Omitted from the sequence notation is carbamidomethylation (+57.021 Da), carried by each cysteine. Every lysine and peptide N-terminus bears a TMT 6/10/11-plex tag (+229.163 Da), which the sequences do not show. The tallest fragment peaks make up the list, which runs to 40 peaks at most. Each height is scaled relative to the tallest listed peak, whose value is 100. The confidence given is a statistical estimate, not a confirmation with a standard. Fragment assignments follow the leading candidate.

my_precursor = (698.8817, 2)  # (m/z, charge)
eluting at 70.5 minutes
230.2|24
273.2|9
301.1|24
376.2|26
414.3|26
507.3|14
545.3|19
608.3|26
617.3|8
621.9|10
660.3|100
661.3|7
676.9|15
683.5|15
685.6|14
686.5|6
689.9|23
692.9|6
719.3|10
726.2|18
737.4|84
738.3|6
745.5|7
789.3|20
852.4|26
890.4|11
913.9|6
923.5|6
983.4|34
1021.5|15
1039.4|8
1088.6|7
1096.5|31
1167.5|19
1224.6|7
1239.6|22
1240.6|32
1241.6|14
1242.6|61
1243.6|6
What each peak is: [(376.2, "y(1)+ +K"), (507.3, "y(2)+ +M"), (608.3, "y(3)+ +T"), (737.4, "y(4)+ +E"), (852.4, "y(5)+ +D"), (983.4, "y(6)+ +M"), (1096.5, "y(7)+ +L"), (301.1, "b(1)+ +A"), (414.3, "b(2)+ +L"), (545.3, "b(3)+ +M"), (660.3, "b(4)+ +D"), (789.3, "b(5)+ +E"), (890.4, "b(6)+ +T"), (1021.5, "b(7)+ +M"), (719.3, "y(4)-H2O+"), (273.2, "a(1)+"), (689.9, "parent-H2O++"), (661.3, "b(4)+ M+1"), (738.3, "y(4)+ M+1")]
Rank 1: ALMDETMK
Conf.: high
Competing matches: none in contention
Modified residues: only the fixed ones
Molecular formula: C54[13C]8H107N11[15N]2O18S2
Theoretical neutral mass: 1395.7508 Da
Precursor error: -1.4 ppm
Intensity explained: 62%
Measured neutral mass: 1395.749 Da

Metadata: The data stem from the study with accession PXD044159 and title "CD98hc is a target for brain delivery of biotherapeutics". The origin of the sample is Homo sapiens. Digest: trypsin. Note that the data were acquired on Orbitrap Fusion with CID fragmentation. Fragment tolerance: 0.5 m/z.